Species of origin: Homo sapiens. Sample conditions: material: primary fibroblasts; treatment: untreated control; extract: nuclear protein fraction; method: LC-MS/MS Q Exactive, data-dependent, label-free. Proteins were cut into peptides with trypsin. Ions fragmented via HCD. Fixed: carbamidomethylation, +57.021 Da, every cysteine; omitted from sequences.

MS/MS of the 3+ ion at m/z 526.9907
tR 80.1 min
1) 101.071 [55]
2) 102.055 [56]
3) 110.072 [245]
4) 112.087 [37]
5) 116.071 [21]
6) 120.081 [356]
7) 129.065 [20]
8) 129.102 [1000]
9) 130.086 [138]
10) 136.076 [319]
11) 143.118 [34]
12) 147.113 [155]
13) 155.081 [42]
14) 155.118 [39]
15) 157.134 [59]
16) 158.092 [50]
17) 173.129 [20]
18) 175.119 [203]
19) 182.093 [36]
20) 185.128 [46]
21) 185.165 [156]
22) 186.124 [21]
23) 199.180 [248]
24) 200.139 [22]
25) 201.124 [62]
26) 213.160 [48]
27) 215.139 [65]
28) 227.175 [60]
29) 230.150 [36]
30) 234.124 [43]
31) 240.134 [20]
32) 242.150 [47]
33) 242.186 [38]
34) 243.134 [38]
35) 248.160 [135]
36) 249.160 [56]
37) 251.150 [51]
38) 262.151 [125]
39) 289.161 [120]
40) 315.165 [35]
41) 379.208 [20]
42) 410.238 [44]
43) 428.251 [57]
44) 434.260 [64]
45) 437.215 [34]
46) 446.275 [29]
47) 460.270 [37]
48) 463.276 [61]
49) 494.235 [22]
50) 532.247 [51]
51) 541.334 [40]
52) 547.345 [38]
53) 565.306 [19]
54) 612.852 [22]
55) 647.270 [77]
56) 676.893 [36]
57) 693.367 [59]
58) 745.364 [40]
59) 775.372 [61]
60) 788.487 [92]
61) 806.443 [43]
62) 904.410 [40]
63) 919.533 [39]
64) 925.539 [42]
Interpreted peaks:
- y1 +K, 147.113
- y2 +T, 248.160
- y4 +SV, 434.260
- y5 +I, 547.345
- y8 +GAI, 788.487
- y9 +H, 925.539
- y9^2, 463.276
- y12^2 +ADL, 612.852
- y13^2 +K, 676.893
- b2 +LL, 227.175
- b5 +KAD, 541.334
- b9, 919.533
- b9^2, 460.270
- y1-18, 129.102
- y1-17, 130.086
- y2-18, 230.150
- y2-17^2, 116.071
- a2, 199.180
- int GAI, 242.150
- int KAD, 315.165
- int LHGA, 379.208
- int LKAD, 428.251
- int ADLH, 437.215
- imm(H), 110.072
Peptide: LLKADLHGAIISVTK [0.99]
Molecular formula: C72H127N19O20
Theoretical neutral mass: 1577.9505 Da
Matched intensity: 50%
Protein: Ribonuclease P protein subunit p29 (POP4, O95707)
Organism: Homo sapiens
Neutral mass: 1577.950 Da
Residues the ladder does not order: A4-D5, G8-A9, S12-V13